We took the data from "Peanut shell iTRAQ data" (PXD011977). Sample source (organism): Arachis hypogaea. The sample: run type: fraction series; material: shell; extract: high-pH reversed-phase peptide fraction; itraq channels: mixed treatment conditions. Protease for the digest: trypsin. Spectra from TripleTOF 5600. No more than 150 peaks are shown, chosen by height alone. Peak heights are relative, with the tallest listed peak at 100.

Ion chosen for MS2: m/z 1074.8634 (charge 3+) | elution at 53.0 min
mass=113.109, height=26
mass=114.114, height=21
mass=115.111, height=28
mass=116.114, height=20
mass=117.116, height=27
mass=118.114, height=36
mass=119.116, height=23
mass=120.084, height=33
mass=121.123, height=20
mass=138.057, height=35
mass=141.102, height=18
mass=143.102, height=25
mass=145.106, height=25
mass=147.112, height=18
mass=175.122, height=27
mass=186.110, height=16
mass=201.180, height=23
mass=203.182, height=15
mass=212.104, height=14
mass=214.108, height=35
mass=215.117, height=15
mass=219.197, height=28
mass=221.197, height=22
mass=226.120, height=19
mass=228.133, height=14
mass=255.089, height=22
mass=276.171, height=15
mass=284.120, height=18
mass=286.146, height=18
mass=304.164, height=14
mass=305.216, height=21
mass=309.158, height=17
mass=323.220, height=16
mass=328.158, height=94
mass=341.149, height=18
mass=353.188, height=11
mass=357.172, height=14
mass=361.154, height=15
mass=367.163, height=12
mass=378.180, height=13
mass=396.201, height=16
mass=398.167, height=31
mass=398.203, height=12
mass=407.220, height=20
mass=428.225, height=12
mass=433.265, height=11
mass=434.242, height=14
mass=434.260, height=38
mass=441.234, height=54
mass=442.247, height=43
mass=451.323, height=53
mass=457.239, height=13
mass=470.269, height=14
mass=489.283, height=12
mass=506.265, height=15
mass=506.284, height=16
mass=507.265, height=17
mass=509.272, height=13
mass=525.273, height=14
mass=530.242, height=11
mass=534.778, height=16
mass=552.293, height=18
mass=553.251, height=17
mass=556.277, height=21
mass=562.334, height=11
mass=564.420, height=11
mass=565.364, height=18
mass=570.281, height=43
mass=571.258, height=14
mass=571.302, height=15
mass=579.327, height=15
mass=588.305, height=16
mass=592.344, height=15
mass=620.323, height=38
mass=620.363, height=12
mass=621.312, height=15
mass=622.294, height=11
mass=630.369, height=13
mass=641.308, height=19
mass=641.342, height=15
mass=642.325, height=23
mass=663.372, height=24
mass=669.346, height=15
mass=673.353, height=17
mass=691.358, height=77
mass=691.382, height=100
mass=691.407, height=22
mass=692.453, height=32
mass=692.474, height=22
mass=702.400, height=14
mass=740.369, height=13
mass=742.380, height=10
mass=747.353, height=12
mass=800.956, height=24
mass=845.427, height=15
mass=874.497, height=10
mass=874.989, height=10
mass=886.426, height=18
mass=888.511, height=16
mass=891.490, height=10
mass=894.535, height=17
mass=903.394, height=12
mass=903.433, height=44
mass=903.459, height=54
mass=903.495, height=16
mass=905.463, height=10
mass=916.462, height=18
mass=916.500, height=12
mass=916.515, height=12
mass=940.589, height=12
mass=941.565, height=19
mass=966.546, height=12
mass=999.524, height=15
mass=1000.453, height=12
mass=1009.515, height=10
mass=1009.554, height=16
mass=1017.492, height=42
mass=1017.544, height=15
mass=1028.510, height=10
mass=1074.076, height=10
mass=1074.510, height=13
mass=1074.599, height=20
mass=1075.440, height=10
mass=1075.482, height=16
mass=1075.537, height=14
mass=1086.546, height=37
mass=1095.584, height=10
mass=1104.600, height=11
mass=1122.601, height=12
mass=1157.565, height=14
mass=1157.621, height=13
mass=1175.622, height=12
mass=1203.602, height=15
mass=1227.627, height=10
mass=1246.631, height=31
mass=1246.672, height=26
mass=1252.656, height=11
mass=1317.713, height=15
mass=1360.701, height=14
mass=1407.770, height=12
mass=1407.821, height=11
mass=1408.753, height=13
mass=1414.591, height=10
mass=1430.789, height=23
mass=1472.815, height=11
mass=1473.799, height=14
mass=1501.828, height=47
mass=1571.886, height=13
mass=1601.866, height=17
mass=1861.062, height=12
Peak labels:
175.122	y1 +R
276.171	y2 +T
407.220	y3 +M
506.284	y4 +V
621.312	y5 +D
903.433	y8 +PNA
1017.492	y9 +N
434.260	b1 +(itraq8)-E
691.382	b3 +WA
916.500	b6 +PGA
1017.544	b7 +T
1175.622	b9 +SA
1246.672	b10 +A
1472.815	b12 +LI
886.426	y8-NH3
1000.453	y9-NH3
999.524	b7-H2O
1157.621	b9-H2O
592.344	a2
226.120	internal-APG
305.216	cleaved tag
113.109	reporter ion
114.114	reporter ion
115.111	reporter ion
116.114	reporter ion
117.116	reporter ion
118.114	reporter ion
119.116	reporter ion
121.123	reporter ion
Leading candidate: (itraq8)-EWAPGATSAALIGDFNNWNPNADVMTR, 0.90
Modifications: an iTRAQ 8-plex tag on the N-terminus
Chemical formula: C135[13C]7H212N39[15N]O44S
Error: +5.5 ppm
Explained intensity: 23%
Bonds covered: 14 of 26
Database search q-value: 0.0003
Neutral mass: 3221.568 Da